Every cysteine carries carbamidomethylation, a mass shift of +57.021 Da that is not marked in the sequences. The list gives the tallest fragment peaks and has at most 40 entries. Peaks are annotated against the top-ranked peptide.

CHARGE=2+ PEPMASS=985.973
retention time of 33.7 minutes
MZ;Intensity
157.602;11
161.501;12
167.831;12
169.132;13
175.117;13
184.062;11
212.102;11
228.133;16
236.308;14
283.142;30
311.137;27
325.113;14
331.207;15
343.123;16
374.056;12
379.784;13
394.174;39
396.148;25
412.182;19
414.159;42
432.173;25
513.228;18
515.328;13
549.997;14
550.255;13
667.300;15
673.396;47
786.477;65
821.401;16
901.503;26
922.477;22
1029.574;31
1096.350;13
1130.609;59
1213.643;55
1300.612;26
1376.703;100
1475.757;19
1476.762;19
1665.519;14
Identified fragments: nothing assigned
Best hit: unidentified

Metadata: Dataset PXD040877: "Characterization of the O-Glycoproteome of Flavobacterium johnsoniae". The sample is from Flavobacterium johnsoniae UW101. Sample conditions: strain: UW101; material: soluble fraction; extract: SDS-PAGE gel bands, trypsin digest. Digested with trypsin. The instrument in this experiment was Orbitrap Fusion Lumos.